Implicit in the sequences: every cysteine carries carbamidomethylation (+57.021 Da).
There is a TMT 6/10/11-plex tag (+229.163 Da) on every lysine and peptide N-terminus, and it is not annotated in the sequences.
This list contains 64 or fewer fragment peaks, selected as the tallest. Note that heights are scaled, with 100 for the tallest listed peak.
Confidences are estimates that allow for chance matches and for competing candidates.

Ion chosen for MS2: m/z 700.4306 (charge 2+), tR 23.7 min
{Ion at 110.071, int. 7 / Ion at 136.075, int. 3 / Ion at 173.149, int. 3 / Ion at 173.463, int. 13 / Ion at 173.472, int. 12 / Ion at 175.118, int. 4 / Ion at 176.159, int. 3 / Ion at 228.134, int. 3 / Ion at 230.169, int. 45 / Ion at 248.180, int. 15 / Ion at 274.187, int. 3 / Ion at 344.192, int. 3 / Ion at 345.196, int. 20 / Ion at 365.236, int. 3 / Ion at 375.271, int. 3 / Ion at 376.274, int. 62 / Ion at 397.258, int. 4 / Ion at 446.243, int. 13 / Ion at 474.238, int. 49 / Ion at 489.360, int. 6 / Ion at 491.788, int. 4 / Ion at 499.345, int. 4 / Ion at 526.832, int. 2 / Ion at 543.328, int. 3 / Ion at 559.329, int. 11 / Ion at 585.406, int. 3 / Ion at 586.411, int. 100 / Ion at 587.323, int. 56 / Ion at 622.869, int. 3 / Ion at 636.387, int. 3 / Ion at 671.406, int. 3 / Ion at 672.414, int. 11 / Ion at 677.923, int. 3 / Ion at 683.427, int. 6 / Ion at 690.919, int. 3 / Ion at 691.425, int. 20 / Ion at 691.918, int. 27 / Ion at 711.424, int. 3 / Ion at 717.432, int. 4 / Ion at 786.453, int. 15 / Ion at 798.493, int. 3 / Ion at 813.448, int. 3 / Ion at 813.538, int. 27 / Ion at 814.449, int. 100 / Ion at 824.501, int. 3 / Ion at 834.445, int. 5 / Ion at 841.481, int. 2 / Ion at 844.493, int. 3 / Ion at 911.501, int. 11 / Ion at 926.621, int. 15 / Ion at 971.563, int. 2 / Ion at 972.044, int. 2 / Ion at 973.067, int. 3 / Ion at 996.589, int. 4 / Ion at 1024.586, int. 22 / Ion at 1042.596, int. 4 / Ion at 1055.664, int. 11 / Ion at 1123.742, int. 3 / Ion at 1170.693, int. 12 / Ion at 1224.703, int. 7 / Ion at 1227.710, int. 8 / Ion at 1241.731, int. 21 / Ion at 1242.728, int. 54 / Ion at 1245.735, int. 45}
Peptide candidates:
- DELLNPIK | 0.99
Modified residues: only the fixed ones | Precursor error: -1.5 ppm | Share of listed intensity explained: 67% | Bonds covered: 6 of 7 | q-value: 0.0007 | Source protein: Inorganic pyrophosphatase (CTHT_0054290, G0SBP3) | Order taken from the database: L4-N5
Marked peaks: 228.134 internal LN; 230.169 cleaved tag; 345.196 b_1; 376.274 y_1; 446.243 a_2; 474.238 b_2; 489.360 y_2; 559.329 a_3; 586.411 y_3; 587.323 b_3; 683.427 y_4-17; 691.425 p-18^2+; 691.918 p-17^2+; 786.453 a_5; 813.538 y_5; 814.449 b_5; 911.501 b_6; 926.621 y_6; 996.589 a_7; 1024.586 b_7; 1055.664 y_7

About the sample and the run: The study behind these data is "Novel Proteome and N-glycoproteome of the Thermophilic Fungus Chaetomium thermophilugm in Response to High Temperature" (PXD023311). Origin (species): Thermochaetoides thermophila. The enzyme used for digestion was trypsin. Instrument and fragmentation method: Q Exactive Plus, HCD.